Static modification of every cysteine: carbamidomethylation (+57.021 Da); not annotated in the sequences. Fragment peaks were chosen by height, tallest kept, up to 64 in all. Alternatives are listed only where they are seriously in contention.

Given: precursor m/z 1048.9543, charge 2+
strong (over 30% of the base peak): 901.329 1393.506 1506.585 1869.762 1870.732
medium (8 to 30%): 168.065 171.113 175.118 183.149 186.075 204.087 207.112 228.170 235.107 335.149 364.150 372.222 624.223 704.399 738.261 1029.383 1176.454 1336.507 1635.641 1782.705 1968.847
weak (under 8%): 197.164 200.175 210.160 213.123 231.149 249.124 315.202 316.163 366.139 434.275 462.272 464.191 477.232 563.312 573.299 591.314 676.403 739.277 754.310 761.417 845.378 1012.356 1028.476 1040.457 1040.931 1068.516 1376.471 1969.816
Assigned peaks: internal LG 171.113; y1+ 175.118; a2+ 200.175; internal SF-CO 207.112; b2-H2O+ 210.160; b2+ 228.170; internal SF 235.107; b3+ 315.202; y2+ 335.149; internal SFE 364.150; a4+ 434.275; b4+ 462.272; y3+ 464.191; internal SFEL 477.232; b5-H2O+ 573.299; b5+ 591.314; y4+ 624.223; a6+ 676.403; b6+ 704.399; y5+ 738.261; b7+ 761.417; y6+ 901.329; y7-NH3+ 1012.356; y7+ 1029.383; b9+ 1068.516; y8+ 1176.454; y10-NH3+ 1376.471; y10+ 1393.506; y11+ 1506.585; y12+ 1635.641; y13+ 1782.705
Rank 1: KVSFELGCFQYNCECR [confident, 99%]
PTMs: only the fixed ones | Theoretical neutral mass: 2095.8914 Da | Precursor mass error: +1.3 ppm | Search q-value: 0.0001 | Protein: Uncharacterized protein (DPMN_031327, A0A9D4RIZ7) | Location: 14-29 | Protein's organism: Dreissena polymorpha

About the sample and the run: The sample was prepared from Dreissena polymorpha. Digestion protease: trypsin. The experiment used Q Exactive HF as its mass spectrometer.